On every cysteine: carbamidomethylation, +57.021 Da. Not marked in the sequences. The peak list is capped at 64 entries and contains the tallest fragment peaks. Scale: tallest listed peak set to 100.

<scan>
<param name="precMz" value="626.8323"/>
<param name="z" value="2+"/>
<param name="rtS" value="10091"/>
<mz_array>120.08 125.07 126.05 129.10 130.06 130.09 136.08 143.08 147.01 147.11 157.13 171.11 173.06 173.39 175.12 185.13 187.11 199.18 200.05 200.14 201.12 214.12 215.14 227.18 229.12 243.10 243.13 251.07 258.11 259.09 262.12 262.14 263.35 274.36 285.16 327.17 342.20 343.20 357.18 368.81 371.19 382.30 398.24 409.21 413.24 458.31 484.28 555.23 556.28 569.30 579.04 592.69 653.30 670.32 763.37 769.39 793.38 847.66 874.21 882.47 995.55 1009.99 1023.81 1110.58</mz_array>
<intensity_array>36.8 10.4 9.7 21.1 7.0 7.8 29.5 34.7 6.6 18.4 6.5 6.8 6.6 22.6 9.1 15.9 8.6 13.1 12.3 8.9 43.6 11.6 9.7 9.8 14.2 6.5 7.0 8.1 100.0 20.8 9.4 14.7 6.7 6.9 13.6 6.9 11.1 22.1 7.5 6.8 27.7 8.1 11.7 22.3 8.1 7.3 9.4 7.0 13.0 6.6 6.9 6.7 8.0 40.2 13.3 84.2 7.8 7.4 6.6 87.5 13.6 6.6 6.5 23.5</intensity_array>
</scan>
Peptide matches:
* AADILVNFFDK [0.99]
Molecular formula: C59H89N13O17
Calculated monoisotopic mass: 1251.6499 Da
Share of listed intensity explained: 67%
Peak annotations:
ion	m/z
imm. F	120.08
b2-H2O+	125.07
y1-H2O+	129.10
y1-NH3+	130.09
b2+	143.08
y1+	147.11
internal IL-CO	199.18
internal DI-CO	201.12
internal VN	214.12
internal IL	227.18
internal DI	229.12
b3+	258.11
internal NF	262.12
y2+	262.14
internal DIL	342.20
a4+	343.20
b4+	371.19
y3+	409.21
internal ADIL	413.24
b5+	484.28
y4+	556.28
y5-NH3+	653.30
y5+	670.32
y6+	769.39
y7+	882.47
y8+	995.55
y9+	1110.58

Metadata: Sample details: organism: human gut microbiota; material: fecal microbes (stool). Protease for the digest: trypsin. Mass spectrometer Orbitrap Fusion, fragmentation HCD.